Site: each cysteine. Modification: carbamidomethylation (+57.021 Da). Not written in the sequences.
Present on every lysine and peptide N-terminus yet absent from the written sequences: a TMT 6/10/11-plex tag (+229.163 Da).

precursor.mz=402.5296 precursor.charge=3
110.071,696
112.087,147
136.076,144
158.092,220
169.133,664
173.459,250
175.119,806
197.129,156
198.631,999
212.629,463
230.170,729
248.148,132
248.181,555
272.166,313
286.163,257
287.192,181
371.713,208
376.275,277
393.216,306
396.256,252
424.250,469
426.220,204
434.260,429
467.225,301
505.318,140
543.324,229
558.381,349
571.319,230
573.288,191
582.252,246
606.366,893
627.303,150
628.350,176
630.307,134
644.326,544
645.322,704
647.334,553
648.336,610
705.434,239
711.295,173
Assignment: GHAEDYER, 99%
Formula: C48[13C]4H77N14[15N]O18
Precursor error: -0.5 ppm
Explained intensity: 34%
Bonds covered: 6 of 7
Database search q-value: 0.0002
Protein: Choline dehydrogenase, mitochondrial (CHDH, Q8NE62)
Protein's organism: Homo sapiens
Neutral mass: 1204.567 Da
Annotation:
m/z 110.071: H immonium
m/z 112.087: R-NH3 immonium
m/z 136.076: Y immonium
m/z 158.092: y1-NH3
m/z 175.119: y1
m/z 212.629: b2^2
m/z 230.170: whole tag
m/z 248.148: b3^2
m/z 287.192: b1
m/z 396.256: a2
m/z 424.250: b2
m/z 467.225: y3
m/z 582.252: y4
m/z 711.295: y5

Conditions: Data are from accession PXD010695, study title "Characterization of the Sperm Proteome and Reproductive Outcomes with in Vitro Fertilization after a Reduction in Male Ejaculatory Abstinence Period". The biological source of the sample is Homo sapiens. Digestion protease: trypsin. MS instrument: Orbitrap Fusion | fragmentation: HCD.